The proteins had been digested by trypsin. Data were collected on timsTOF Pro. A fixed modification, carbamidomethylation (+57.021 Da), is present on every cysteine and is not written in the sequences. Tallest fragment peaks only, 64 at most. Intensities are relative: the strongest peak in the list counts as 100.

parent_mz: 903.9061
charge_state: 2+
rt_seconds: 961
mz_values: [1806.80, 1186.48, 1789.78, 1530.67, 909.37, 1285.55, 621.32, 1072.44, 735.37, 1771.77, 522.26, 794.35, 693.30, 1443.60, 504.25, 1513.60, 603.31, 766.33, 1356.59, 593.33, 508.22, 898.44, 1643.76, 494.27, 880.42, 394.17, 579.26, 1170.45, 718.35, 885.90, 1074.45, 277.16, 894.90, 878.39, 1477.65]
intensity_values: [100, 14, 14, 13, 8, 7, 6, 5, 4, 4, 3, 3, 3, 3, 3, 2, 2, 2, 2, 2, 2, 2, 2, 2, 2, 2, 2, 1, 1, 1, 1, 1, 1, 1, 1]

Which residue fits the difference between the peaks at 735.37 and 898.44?
The gap is 163.07, which matches tyrosine (Y), residue mass 163.06.

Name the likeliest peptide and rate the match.
YLSSAVNYDTNANSCK (0.99)

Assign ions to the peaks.
b2	277.16
y3	394.17
b5-H2O	504.25
y4	508.22
b5	522.26
y5	579.26
a6	593.33
b6-H2O	603.31
b6	621.32
y6	693.30
b7-NH3	718.35
b7	735.37
y7	794.35
b8-H2O	880.42
precursor-H2O++	894.90
b8	898.44
y8	909.37
y9	1072.44
y10	1186.48
y11	1285.55
y12	1356.59
y13	1443.60
y14	1530.67
y15	1643.76
precursor	1806.80

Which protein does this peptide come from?
Uncharacterized protein (AM587_10004340, A0A0W8CW84), residues 842 to 857.